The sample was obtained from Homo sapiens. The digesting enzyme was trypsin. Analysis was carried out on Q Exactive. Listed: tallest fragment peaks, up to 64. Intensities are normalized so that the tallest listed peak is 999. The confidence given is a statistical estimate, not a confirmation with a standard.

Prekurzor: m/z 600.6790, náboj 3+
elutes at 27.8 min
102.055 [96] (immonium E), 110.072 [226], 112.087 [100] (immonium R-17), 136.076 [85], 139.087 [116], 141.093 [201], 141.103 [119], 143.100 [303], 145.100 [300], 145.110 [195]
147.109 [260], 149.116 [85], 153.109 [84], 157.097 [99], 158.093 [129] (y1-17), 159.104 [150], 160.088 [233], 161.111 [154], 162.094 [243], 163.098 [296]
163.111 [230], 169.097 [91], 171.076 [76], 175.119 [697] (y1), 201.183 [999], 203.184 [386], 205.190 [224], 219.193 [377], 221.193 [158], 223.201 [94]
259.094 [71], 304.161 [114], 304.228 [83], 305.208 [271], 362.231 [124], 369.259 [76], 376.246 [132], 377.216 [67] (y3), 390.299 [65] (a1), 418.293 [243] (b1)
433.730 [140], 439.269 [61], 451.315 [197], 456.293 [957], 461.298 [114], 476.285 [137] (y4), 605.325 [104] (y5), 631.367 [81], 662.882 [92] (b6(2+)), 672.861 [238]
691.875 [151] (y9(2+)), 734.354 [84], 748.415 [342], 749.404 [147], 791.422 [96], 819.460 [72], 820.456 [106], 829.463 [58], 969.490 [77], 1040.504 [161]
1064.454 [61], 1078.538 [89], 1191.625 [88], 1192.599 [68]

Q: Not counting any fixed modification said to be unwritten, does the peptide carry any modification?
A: Yes, it is modified: an iTRAQ 8-plex tag on the N-terminus and an iTRAQ 8-plex tag on K4.

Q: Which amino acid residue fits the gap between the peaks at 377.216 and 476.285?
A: The match is valine (V): gap 99.069, residue mass 99.068.

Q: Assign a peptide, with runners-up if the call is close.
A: [iTRAQ8plex]-ISEK[iTRAQ8plex]EEVTTR
P(correct): 99%
Close rivals: none close

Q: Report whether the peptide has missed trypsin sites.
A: 1: after K4.

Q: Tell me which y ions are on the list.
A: y1, y3, y4, y5 and y9.

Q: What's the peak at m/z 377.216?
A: The ion at m/z 377.216 is y3, corresponding to the last 3 residues (TTR), charge 1+.

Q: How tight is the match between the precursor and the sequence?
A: The theoretical m/z is 600.6823, which gives an error of -5.5 ppm.